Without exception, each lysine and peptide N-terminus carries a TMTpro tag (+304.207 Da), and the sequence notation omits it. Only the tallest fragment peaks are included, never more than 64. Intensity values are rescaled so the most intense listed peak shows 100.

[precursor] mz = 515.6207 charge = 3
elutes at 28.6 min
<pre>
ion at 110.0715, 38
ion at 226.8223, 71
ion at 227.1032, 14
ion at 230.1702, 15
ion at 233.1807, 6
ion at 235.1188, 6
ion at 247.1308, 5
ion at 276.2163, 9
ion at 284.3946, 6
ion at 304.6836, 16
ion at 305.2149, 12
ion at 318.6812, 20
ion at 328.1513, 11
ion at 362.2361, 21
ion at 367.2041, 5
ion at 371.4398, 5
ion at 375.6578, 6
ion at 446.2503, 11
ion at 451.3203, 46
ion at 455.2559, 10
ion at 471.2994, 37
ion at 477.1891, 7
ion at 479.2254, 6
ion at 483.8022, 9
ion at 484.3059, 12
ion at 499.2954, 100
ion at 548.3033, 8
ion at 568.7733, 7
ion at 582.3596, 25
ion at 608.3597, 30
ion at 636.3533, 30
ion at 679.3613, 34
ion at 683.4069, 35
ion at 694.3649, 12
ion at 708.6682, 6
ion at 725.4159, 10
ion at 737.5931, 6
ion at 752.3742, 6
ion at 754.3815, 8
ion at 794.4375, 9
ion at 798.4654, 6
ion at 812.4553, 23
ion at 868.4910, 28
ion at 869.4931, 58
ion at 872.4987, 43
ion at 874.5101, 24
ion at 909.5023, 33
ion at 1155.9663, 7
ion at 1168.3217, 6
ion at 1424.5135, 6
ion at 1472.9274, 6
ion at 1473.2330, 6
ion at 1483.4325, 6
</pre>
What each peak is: [(110.0715, "imm. H"), (227.1032, "int(PE)"), (235.1188, "int(HP)"), (305.2149, "cleaved tag"), (318.6812, "b3++"), (328.1513, "int(PET)"), (362.2361, "b1+"), (367.2041, "b4++"), (446.2503, "y5-H2O++"), (451.3203, "y1+"), (455.2559, "y5++"), (471.2994, "a2+"), (499.2954, "b2+"), (582.3596, "y2+"), (608.3597, "a3+"), (636.3533, "b3+"), (683.4069, "y3+"), (794.4375, "y4-H2O+"), (812.4553, "y4+"), (909.5023, "y5+")]
Best hit: GHHPETMK
Estimated confidence: 99%
Chemical formula: C55[13C]14H111N15[15N]4O18S | Precursor mass error: -1.5 ppm | Share of listed intensity explained: 53% | Bond coverage: 7 of 7 | Taxon: Bdellovibrio bacteriovorus | Neutral mass: 1543.840 Da

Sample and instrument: The sample comes from Bdellovibrio bacteriovorus HD100. The study measures the proteome of the predatory bacterium Bdellovibrio bacteriovorus HD100 across its whole predatory life cycle on Escherichia coli K-12 MG1655 prey, sampling from 15 min to 7 h after mixing, plus attack-phase predator and prey-only controls. Each biological replicate (five in total) was TMTpro 18-plex labelled with a pooled reference, then fractionated at high pH before LC-MS/MS. Sample conditions: strain: HD100 and K-12 MG1655; material: cell pellet; genotype: wild type; medium: Ca/HEPES buffer. The proteins had been digested by trypsin. Data were collected on Orbitrap Fusion Lumos.